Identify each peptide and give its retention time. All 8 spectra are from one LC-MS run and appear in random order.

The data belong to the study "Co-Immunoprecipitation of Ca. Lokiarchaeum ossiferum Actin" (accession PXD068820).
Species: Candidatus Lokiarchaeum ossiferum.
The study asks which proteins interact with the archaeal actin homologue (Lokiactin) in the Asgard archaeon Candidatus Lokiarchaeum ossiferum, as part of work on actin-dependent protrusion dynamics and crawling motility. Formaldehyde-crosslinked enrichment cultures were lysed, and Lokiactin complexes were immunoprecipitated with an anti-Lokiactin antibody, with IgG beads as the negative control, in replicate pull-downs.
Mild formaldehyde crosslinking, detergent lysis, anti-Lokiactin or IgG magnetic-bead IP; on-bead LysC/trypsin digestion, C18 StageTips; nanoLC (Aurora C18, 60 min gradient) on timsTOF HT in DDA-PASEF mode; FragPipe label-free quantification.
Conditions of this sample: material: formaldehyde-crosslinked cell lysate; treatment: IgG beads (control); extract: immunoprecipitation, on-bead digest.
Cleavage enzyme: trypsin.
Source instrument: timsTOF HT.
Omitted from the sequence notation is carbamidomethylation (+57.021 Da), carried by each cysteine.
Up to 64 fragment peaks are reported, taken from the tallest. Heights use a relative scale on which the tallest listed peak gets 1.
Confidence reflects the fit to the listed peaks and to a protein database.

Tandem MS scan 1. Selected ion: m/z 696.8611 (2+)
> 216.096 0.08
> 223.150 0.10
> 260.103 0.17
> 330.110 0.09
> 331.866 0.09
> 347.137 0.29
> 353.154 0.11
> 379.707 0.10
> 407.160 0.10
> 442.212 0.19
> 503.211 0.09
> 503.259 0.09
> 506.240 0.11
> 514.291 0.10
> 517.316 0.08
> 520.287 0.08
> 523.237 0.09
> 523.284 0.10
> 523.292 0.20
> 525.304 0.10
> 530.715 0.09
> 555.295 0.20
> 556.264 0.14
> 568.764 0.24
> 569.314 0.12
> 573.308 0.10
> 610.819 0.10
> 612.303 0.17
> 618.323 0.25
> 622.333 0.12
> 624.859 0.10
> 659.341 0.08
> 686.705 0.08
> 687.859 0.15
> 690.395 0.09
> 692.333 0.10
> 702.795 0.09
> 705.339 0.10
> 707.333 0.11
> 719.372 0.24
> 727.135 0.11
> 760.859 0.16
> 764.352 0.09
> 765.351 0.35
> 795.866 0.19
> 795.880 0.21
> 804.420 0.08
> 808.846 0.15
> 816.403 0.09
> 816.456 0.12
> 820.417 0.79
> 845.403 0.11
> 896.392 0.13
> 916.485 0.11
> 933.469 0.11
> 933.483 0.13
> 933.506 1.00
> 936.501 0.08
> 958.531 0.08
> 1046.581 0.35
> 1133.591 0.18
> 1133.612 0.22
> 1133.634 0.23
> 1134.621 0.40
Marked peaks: 618.323 is y_6 | 719.372 is y_7 | 820.417 is y_8 | 933.506 is y_9 | 1046.581 is y_10 | 1133.612 is y_11 | 260.103 is b_2 | 347.137 is b_3 | 573.308 is b_5 | 916.485 is y_9-NH3 | 622.333 is y_12-H2O(2+) | 330.110 is b_3-NH3 | 442.212 is b_4-H2O | 555.295 is b_5-H2O | 687.859 is prec-H2O(2+) | 216.096 is int QS
Peptide candidates:
#1 MQSIITTGESVAR 99%
Elution time: 37.4 minutes

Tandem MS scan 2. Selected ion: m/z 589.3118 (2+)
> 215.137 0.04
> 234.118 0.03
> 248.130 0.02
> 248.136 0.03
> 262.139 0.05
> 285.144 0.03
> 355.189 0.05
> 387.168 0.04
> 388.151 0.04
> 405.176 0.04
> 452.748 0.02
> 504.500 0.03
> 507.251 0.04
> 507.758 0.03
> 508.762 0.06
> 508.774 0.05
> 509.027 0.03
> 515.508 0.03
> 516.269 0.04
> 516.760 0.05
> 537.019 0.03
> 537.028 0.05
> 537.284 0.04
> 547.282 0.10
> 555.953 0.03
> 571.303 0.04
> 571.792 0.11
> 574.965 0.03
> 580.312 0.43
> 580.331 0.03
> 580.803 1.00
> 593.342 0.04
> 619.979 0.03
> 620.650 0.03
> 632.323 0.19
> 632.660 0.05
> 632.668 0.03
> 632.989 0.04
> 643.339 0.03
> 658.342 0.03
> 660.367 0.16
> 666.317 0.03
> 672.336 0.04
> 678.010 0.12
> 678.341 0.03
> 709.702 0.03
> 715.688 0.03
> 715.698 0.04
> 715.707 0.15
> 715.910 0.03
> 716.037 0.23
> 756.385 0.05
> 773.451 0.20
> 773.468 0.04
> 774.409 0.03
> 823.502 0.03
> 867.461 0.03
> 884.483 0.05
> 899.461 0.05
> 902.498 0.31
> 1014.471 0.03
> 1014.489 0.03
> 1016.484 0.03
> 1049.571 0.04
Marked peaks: 262.139 is y_2 | 547.282 is y_4 | 660.367 is y_5 | 773.451 is y_6 | 902.498 is y_7 | 1049.571 is y_8 | 405.176 is b_3 | 643.339 is y_5-NH3 | 884.483 is y_7-H2O | 387.168 is b_3-H2O | 388.151 is b_3-NH3 | 899.461 is b_7-NH3 | 1014.489 is b_8-NH3 | 507.251 is b_8-H2O(2+) | 248.136 is a_2 | 580.312 is prec-H2O(2+) | 580.803 is prec-NH3(2+)
Peptide candidates:
#1 QFELLREDK 99%
Elution time: 34.0 minutes

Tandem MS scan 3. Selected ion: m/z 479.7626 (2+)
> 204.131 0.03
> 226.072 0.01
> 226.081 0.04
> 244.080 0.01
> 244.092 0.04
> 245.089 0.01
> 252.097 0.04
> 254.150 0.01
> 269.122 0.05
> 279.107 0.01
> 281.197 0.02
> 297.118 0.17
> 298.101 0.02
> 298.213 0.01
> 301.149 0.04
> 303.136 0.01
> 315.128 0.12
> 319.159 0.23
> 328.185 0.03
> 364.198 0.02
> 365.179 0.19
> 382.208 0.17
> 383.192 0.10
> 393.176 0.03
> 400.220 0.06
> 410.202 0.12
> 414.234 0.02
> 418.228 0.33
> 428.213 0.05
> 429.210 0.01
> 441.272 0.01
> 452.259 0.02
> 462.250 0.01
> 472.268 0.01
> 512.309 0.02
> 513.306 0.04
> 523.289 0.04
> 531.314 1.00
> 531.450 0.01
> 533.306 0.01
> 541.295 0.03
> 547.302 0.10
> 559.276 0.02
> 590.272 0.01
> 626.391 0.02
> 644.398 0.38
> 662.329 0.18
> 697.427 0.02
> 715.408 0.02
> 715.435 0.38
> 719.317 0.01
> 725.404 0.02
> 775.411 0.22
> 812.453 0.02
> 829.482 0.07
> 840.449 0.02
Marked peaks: 204.131 is y_2 | 319.159 is y_3 | 418.228 is y_4 | 531.314 is y_5 | 644.398 is y_6 | 715.435 is y_7 | 829.482 is y_8 | 244.092 is b_2 | 315.128 is b_3 | 428.213 is b_4 | 541.295 is b_5 | 301.149 is y_3-H2O | 400.220 is y_4-H2O | 513.306 is y_5-H2O | 626.391 is y_6-H2O | 697.427 is y_7-H2O | 812.453 is y_8-NH3 | 226.081 is b_2-H2O | 297.118 is b_3-H2O | 298.101 is b_3-NH3 | 410.202 is b_4-H2O | 523.289 is b_5-H2O | 298.213 is int AII | 328.185 is int IVD | 441.272 is int IIVD
Peptide candidates:
#1 ENAIIVDGK 99%
Elution time: 26.4 minutes

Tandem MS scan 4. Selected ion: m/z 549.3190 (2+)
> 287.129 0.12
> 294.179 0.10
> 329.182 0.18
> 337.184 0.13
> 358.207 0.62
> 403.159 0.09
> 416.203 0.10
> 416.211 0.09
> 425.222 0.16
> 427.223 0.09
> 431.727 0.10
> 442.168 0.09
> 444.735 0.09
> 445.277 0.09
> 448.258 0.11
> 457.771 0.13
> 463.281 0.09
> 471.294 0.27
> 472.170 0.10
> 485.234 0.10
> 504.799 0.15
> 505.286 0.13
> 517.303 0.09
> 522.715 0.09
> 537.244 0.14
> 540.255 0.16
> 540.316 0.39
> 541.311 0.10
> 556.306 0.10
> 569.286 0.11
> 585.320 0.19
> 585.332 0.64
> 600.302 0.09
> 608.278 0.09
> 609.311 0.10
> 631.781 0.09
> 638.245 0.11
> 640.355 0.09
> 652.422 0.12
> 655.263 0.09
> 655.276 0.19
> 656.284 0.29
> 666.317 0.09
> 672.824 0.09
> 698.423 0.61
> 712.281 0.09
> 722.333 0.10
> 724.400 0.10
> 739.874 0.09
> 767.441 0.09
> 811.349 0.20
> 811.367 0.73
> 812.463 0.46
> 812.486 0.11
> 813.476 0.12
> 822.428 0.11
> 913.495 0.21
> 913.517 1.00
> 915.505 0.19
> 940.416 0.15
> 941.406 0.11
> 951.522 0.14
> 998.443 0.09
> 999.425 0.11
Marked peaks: 358.207 is y_3 | 471.294 is y_4 | 585.332 is y_5 | 698.423 is y_6 | 812.463 is y_7 | 913.517 is y_8 | 951.522 is b_9 | 448.258 is y_8-H2O(2+) | 504.799 is y_9-H2O(2+) | 505.286 is y_9-NH3(2+) | 540.316 is prec-H2O(2+) | 329.182 is int LTN
Peptide candidates:
#1 ALTNINLPNK 99%
Elution time: 35.2 minutes

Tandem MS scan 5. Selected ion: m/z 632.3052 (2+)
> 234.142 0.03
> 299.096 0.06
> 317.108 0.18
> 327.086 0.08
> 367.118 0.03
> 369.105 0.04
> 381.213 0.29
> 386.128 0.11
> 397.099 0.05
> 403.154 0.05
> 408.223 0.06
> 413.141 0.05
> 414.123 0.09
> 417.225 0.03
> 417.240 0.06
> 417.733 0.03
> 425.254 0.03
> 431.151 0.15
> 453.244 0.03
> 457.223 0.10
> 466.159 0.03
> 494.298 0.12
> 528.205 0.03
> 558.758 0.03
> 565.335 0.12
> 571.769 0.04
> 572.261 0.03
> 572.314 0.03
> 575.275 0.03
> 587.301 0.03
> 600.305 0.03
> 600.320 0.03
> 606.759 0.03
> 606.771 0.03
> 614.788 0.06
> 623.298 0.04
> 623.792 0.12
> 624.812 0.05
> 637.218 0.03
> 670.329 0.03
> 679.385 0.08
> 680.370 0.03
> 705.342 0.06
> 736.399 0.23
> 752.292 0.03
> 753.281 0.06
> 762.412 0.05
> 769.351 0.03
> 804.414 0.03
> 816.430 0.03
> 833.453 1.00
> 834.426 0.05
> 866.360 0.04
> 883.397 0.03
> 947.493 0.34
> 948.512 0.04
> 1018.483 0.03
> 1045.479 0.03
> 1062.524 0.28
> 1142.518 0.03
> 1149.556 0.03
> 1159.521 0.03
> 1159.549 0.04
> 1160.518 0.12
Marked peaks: 234.142 is y_2 | 381.213 is y_3 | 494.298 is y_4 | 565.335 is y_5 | 679.385 is y_6 | 736.399 is y_7 | 833.453 is y_8 | 417.225 is y_8(2+) | 947.493 is y_9 | 1062.524 is y_10 | 1149.556 is y_11 | 575.275 is y_11(2+) | 317.108 is b_3 | 431.151 is b_4 | 528.205 is b_5 | 883.397 is b_9 | 816.430 is y_8-NH3 | 408.223 is y_8-H2O(2+) | 299.096 is b_3-H2O | 413.141 is b_4-H2O | 414.123 is b_4-NH3 | 752.292 is b_8-H2O | 753.281 is b_8-NH3 | 866.360 is b_9-NH3 | 403.154 is a_4 | 623.298 is prec-H2O(2+) | 623.792 is prec-NH3(2+) | 453.244 is int PGNAI
Peptide candidates:
#1 NSDNPGNAIFSK 99%
Elution time: 31.2 minutes

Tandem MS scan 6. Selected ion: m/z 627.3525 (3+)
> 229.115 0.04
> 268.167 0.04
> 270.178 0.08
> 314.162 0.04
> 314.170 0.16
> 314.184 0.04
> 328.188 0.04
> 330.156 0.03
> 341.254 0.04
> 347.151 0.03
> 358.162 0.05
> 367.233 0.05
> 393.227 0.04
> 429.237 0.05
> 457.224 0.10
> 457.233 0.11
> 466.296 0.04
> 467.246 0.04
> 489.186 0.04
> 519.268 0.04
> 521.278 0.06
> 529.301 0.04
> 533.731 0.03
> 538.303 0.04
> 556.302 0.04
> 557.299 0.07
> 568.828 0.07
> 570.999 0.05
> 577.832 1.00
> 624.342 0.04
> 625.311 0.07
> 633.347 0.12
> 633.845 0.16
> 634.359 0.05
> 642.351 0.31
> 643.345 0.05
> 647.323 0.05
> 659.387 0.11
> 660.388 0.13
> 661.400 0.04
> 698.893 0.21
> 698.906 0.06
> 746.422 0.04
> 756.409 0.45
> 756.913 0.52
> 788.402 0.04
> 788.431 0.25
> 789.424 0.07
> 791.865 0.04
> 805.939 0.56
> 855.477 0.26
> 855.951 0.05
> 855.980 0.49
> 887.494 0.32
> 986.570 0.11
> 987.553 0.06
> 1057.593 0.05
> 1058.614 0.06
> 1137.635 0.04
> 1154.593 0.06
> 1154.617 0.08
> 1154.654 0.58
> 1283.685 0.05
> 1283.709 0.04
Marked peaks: 659.387 is y_5 | 788.431 is y_6 | 887.494 is y_7 | 986.570 is y_8 | 1057.593 is y_9 | 529.301 is y_9(2+) | 1154.654 is y_10 | 577.832 is y_10(2+) | 1283.685 is y_11 | 642.351 is y_11(2+) | 698.893 is y_12(2+) | 756.409 is y_13(2+) | 805.939 is y_14(2+) | 855.477 is y_15(2+) | 270.178 is b_3 | 1137.635 is y_10-NH3 | 568.828 is y_10-H2O(2+) | 633.347 is y_11-H2O(2+) | 633.845 is y_11-NH3(2+) | 268.167 is int PAV | 314.170 is int VVD | 328.188 is int VDL | 358.162 is int DLE | 367.233 is int PAVV | 756.913 is y_13(2+) 13C | 855.980 is y_15(2+) 13C
Peptide candidates:
#1 AVVVDLEPAVVENIREK 99%
Elution time: 47.8 minutes

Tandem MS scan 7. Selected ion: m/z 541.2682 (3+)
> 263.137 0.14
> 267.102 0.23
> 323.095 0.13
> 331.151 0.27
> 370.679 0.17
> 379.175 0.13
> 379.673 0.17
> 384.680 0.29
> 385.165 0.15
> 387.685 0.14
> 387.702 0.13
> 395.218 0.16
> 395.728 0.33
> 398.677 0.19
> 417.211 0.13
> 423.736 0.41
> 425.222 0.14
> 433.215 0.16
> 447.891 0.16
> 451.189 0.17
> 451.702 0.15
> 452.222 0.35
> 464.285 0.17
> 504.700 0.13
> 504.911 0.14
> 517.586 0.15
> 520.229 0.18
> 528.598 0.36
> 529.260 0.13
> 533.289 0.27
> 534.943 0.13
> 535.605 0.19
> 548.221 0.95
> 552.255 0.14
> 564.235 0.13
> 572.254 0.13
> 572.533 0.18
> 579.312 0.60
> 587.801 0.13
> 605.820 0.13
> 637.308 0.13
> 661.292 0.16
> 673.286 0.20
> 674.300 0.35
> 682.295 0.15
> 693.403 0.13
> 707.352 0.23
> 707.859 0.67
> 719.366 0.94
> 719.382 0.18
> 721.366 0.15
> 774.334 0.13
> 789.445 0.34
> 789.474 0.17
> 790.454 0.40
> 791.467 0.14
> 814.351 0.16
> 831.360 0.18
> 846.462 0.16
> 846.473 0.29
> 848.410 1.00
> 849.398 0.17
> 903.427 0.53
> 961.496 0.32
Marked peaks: 533.289 is y_4 | 719.366 is y_5 | 848.410 is y_6 | 961.496 is y_7 | 707.352 is y_11(2+) | 548.221 is b_5 | 331.151 is b_6(2+) | 387.702 is b_7(2+) | 903.427 is b_8 | 452.222 is b_8(2+) | 520.229 is a_5
Peptide candidates:
#1 AHSDHLLEWINMR 99%
Elution time: 46.4 minutes

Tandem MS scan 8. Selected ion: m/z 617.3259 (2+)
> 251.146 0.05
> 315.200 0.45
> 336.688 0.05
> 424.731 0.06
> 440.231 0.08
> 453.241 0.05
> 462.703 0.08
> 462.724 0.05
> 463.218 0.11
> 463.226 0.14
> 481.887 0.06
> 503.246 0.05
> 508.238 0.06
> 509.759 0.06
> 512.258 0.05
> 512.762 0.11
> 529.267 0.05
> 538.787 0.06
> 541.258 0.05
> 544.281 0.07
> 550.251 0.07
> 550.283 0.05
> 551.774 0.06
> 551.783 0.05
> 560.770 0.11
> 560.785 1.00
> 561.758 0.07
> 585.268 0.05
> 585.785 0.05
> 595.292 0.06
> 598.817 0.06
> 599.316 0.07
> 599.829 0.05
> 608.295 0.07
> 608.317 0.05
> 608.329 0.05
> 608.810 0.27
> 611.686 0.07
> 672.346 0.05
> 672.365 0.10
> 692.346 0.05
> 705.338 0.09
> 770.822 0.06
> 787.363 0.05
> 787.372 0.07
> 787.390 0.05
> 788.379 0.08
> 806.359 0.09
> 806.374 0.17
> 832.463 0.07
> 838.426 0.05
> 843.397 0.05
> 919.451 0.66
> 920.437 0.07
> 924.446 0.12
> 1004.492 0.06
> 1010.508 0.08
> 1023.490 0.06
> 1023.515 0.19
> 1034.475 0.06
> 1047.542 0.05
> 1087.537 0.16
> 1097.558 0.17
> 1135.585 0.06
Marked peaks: 315.200 is y_3 | 672.365 is y_6 | 336.688 is y_6(2+) | 787.390 is y_7 | 924.446 is y_8 | 462.724 is y_8(2+) | 1023.515 is y_9 | 512.258 is y_9(2+) | 560.785 is y_10(2+) | 919.451 is b_8 | 1087.537 is b_10 | 544.281 is b_10(2+) | 503.246 is y_9-H2O(2+) | 551.783 is y_10-H2O(2+) | 608.317 is prec-H2O(2+) | 608.810 is prec-NH3(2+)
Peptide candidates:
#1 IPVHDEIDPAK 99%
Elution time: 26.1 minutes